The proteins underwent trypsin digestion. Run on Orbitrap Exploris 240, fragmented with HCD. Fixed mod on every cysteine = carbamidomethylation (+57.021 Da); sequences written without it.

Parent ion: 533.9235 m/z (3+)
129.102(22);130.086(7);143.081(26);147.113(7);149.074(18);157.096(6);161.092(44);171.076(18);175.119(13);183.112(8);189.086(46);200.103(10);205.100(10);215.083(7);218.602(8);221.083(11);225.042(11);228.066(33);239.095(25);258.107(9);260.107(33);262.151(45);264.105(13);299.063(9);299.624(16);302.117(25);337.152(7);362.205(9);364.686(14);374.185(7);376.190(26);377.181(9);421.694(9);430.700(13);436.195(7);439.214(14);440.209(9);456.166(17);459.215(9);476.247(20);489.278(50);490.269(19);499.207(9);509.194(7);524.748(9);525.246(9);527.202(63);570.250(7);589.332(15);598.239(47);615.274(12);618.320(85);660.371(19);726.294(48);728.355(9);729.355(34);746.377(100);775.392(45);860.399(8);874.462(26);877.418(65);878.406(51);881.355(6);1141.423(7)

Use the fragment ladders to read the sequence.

A precursor at m/z 533.9235 with charge 3+ means a neutral mass of 1598.749 Da.

From a start of water plus a proton (19.018), the y ions read from the C-terminal end:
y1 147.113: +128.095 = K
y3 362.205: +215.092 = possibly N + T, or Q + S
y4 476.247: +114.042 = N
y5 589.332: +113.085 = L/I
y6 660.371: +71.039 = A
y7 775.392: +115.021 = D
y8 874.462: +99.070 = V
Mass difference, last y ion to MH+: 725.29 = an unassigned stretch

b series, read from the N-terminus, beginning at a proton (1.007):
b(n) 456.166: +455.159 = an unassigned stretch
b(n) 527.202: +71.036 = A
b(n) 598.239: +71.037 = A
b(n) 726.294: +128.055 = Q

So far the sequence reads <455.159>AAQVDALN<215.092>K, with masses in place of the unread parts. L = Leu or Ile.

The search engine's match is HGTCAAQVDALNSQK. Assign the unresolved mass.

455.159 Da is HGTC[Carbamidomethyl], whose residues add up to 455.159.
215.092 Da is SQ, whose residues add up to 215.091.
Total: 1598.747 Da calculated, 1598.749 Da from the precursor.

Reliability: 0.99
Fragment assignments: 527.202 = b5, 726.294 = b7, 598.239 = b6, 775.392 = y7, 874.462 = y8, 129.102 = y1-H2O, 476.247 = y4, 660.371 = y6, 456.166 = b4, 299.624 = b6²⁺, 589.332 = y5, 264.105 = b5²⁺, 362.205 = y3, 459.215 = y4-NH3, 499.207 = a5, 570.250 = a6, 147.113 = y1, 509.194 = b5-H2O, 130.086 = y1-NH3
Another precursor seems to contribute: STMQELNSR, charge 2, m/z 533.25; its peaks: 175.119 = y1, 189.086 = b2, 262.151 = y2, 489.278 = y4, 618.320 = y5, 746.377 = y6, 877.418 = y7